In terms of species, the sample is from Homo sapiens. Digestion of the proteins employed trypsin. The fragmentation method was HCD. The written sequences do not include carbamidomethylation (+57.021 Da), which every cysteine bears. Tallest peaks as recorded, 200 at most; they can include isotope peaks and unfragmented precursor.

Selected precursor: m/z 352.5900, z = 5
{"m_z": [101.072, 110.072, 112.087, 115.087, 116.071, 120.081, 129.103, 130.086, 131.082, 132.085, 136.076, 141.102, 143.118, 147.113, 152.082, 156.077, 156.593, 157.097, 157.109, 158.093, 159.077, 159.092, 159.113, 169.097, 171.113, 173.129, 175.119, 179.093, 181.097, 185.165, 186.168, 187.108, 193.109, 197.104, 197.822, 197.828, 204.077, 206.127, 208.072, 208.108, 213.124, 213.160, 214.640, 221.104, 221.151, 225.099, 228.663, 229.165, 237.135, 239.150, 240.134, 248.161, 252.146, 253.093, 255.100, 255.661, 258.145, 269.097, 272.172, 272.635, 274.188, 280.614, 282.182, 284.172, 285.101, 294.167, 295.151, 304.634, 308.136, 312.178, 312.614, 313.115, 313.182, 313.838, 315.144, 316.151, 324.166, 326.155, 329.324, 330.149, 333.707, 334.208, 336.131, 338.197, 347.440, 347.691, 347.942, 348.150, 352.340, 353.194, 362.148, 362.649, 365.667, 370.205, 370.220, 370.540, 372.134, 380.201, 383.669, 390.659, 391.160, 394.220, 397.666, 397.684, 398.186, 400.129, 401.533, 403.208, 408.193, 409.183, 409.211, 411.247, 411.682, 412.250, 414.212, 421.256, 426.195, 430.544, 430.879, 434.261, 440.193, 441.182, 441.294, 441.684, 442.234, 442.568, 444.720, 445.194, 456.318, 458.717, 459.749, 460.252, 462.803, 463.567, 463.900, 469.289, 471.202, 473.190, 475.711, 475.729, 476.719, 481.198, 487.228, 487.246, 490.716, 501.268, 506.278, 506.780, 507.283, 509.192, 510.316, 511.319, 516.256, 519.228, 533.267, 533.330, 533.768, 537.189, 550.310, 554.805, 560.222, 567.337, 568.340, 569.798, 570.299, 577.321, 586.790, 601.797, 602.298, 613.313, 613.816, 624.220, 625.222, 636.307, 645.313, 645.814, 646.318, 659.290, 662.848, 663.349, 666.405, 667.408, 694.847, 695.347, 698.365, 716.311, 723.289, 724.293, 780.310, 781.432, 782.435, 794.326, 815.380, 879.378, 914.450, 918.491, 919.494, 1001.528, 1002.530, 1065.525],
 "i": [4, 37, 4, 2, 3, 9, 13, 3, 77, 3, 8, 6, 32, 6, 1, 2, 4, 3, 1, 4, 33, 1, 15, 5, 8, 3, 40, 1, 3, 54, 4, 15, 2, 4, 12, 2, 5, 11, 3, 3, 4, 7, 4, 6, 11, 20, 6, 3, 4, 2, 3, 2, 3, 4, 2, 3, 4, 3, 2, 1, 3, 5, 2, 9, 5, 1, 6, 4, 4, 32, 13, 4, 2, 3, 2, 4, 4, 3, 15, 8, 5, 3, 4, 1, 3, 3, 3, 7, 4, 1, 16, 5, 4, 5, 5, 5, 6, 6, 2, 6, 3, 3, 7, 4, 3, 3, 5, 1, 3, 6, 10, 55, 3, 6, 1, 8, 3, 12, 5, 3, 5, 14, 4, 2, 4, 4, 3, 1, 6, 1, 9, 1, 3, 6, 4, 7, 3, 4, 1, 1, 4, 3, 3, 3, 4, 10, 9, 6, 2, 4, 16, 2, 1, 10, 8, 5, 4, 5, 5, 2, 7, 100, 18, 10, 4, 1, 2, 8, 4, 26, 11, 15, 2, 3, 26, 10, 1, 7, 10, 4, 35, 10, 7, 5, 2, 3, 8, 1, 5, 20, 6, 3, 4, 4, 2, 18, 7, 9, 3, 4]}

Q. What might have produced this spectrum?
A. LVSAVSHM(ox)HDVGVVHR, confident, 99%

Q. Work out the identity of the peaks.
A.
110.072,imm H
112.087,imm R-NH3
129.103,int. VG-CO
131.082,int. SA-CO
132.085,int. SA-CO 13C
143.118,int. AV-CO
156.593,y2 2+
157.097,int. VG
157.109,y1-H2O
158.093,y1-NH3
159.077,int. SA
159.113,int. VS-CO
169.097,int. VS-H2O
171.113,int. AV
175.119,y1
185.165,a2
186.168,a2 13C
187.108,int. VS
197.104,int. SH-CO
206.127,y3 2+
213.160,b2
225.099,int. SH
237.135,int. VH
240.134,int. VSA-H2O
253.093,int. HD
255.661,y4 2+
258.145,int. VSA
282.182,b3-H2O
284.172,y5 2+
285.101,int. HM(ox)
294.167,y2-H2O
295.151,y2-NH3
312.178,y2
313.182,y2 13C
324.166,int. VSH
333.707,y6 2+
334.208,y6 2+ 13C
372.134,int. SHM(ox)
394.220,y3-NH3
400.129,int. M(ox)HD
401.533,y10 3+
409.183,int. HDVG
411.247,y3
412.250,y3 13C
430.544,y11 3+
430.879,y11 3+ 13C
459.749,y8 2+
460.252,y8 2+ 13C
463.567,y12 3+
463.900,y12 3+ 13C
471.202,int. VSHM(ox)
487.246,y13 3+
501.268,y9-CH4SO 2+
509.192,int. SHM(ox)H
510.316,y4
511.319,y4 13C
516.256,y14 3+
533.267,y9 2+
533.768,y9 2+ 13C
537.189,int. HM(ox)HD
550.310,y5-NH3
567.337,y5
568.340,y5 13C
569.798,y10-CH4SO 2+
570.299,y10-CH4SO 2+ 13C
601.797,y10 2+
602.298,y10 2+ 13C
613.313,y11-CH4SO 2+
613.816,y11-CH4SO 2+ 13C
636.307,y11-H2O 2+
645.313,y11 2+
645.814,y11 2+ 13C
646.318,y11 2+ 13C2
662.848,y12-CH4SO 2+
663.349,y12-CH4SO 2+ 13C
666.405,y6
667.408,y6 13C
694.847,y12 2+
695.347,y12 2+ 13C
781.432,y7
782.435,y7 13C
918.491,y8
919.494,y8 13C
1001.528,y9-CH4SO
1002.530,y9-CH4SO 13C
1065.525,y9